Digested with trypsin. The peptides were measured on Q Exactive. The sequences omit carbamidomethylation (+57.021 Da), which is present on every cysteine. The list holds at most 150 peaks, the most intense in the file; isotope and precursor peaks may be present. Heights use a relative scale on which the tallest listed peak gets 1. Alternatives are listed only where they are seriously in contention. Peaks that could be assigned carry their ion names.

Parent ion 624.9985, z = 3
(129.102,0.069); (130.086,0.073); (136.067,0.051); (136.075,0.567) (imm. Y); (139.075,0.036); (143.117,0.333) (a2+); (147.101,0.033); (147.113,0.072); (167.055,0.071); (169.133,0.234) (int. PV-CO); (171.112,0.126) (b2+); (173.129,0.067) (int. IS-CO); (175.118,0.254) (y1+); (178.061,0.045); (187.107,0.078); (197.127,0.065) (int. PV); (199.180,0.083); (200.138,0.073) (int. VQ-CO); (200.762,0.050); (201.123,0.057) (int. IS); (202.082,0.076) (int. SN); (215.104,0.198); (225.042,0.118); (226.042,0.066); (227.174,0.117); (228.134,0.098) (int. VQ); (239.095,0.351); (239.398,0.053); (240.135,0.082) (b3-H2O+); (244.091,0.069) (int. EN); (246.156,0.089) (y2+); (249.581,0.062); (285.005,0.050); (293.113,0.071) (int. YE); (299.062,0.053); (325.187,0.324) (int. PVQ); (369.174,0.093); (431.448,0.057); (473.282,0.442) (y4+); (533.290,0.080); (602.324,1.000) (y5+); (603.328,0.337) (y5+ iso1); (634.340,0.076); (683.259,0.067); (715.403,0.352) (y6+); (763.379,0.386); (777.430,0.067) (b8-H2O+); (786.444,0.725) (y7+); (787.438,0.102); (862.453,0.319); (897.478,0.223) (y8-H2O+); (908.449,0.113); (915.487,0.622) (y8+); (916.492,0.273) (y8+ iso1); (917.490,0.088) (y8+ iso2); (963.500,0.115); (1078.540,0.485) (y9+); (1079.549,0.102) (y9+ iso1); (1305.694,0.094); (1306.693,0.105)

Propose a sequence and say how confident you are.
{"GISNPVQVYEAIENLAR": "99%"}

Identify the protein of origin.
Alkylglycerone-phosphate synthase (MEDL_44639, A0A8S3TNK3), residues 547 to 563.

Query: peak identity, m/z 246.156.
The ion y2+ gives the peak at m/z 246.156; it corresponds to the last 2 residues (AR), charge 1+.